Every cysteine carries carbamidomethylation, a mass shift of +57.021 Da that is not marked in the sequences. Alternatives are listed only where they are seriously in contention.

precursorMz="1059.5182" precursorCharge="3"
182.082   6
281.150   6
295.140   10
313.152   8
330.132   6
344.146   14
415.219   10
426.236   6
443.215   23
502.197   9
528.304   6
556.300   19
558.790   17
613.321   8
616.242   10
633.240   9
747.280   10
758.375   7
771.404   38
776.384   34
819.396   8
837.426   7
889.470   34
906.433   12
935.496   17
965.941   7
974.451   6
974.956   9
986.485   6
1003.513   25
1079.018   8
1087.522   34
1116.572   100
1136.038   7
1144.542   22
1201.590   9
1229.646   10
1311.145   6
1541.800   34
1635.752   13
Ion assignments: y1 = 182.082, y2 = 281.150, internal PNT-18 = 295.140, internal PNT = 313.152, internal DDV = 330.132, b3 = 344.146, a4 = 415.219, internal PNTL = 426.236, b4 = 443.215, internal PEM(+15.99)Q = 502.197, a5 = 528.304, b5 = 556.300, y10^2+ = 558.790, b6 = 613.321, internal PEM(+15.99)QM = 633.240, b7-18 = 758.375, y14^2+ = 771.404, b7 = 776.384, y7 = 819.396, b8 = 889.470, y8 = 906.433, b9-17 = 986.485, b9 = 1003.513, y19^2+ = 1087.522, y10 = 1116.572, y20-17^2+ = 1136.038, y20^2+ = 1144.542, y11 = 1229.646, y14 = 1541.800, b14 = 1635.752
Proposed peptide: LDDVLGYINPEM(+15.99)QMPNTLPLSSSHLNVY
Confidence: low
Not ruled out: LDDVLGYINPEMQM(+15.99)PNTLPLSSSHLNVY (low)
Localization is not certain.

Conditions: This one is from Homo sapiens. Note that fragmentation was by HCD.